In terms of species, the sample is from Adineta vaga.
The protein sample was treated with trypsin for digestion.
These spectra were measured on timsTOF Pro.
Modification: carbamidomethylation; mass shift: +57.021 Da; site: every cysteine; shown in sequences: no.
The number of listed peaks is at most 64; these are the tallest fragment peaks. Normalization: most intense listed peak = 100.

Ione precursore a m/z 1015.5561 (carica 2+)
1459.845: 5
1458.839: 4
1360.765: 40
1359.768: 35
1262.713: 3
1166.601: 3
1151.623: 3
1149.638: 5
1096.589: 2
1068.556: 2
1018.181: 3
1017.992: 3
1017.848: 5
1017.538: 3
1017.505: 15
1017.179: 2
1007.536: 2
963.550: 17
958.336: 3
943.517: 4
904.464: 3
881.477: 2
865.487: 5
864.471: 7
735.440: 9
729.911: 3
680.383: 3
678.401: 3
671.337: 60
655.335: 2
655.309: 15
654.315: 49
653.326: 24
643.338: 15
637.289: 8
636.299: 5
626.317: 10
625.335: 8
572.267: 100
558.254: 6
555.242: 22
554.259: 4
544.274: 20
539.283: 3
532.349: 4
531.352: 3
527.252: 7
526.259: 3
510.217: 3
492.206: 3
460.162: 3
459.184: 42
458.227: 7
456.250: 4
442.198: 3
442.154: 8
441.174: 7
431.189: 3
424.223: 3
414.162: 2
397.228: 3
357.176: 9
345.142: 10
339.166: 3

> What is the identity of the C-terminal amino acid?
K = lysine.

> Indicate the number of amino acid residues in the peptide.
18 residues long.

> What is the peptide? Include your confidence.
1. NTENIVPLWVEGFLTAVK: high

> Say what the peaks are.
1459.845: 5 y13 isotope
1458.839: 4 y13
1360.765: 40 y12 isotope
1359.768: 35 y12
1262.713: 3 y11
1166.601: 3 b10
1151.623: 3 unassigned
1149.638: 5 y10
1096.589: 2 unassigned
1068.556: 2 unassigned
1018.181: 3 unassigned
1017.992: 3 unassigned
1017.848: 5 unassigned
1017.538: 3 unassigned
1017.505: 15 unassigned
1017.179: 2 unassigned
1007.536: 2 unassigned
963.550: 17 y9
958.336: 3 unassigned
943.517: 4 unassigned
904.464: 3 unassigned
881.477: 2 b8
865.487: 5 unassigned
864.471: 7 y8
735.440: 9 y7
729.911: 3 y13²⁺
680.383: 3 y12²⁺
678.401: 3 unassigned
671.337: 60 b6
655.335: 2 unassigned
655.309: 15 unassigned
654.315: 49 b6-NH3
653.326: 24 b6-H2O
643.338: 15 a6
637.289: 8 unassigned
636.299: 5 unassigned
626.317: 10 unassigned
625.335: 8 internal PLWVE
572.267: 100 b5
558.254: 6 unassigned
555.242: 22 b5-NH3
554.259: 4 b5-H2O
544.274: 20 a5
539.283: 3 unassigned
532.349: 4 unassigned
531.352: 3 y5
527.252: 7 unassigned
526.259: 3 unassigned
510.217: 3 unassigned
492.206: 3 unassigned
460.162: 3 unassigned
459.184: 42 b4
458.227: 7 internal TENI
456.250: 4 unassigned
442.198: 3 unassigned
442.154: 8 b4-NH3
441.174: 7 b4-H2O
431.189: 3 a4
424.223: 3 unassigned
414.162: 2 unassigned
397.228: 3 unassigned
357.176: 9 internal ENI
345.142: 10 b3
339.166: 3 internal ENI-H2O

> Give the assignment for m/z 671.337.
Assignment for m/z 671.337: b6, i.e. the first 6 residues (NTENIV), charge 1+.

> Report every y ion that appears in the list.
y5, y7, y8, y9, y10, y11, y12 and y13.

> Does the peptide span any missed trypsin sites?
Missed sites: 0.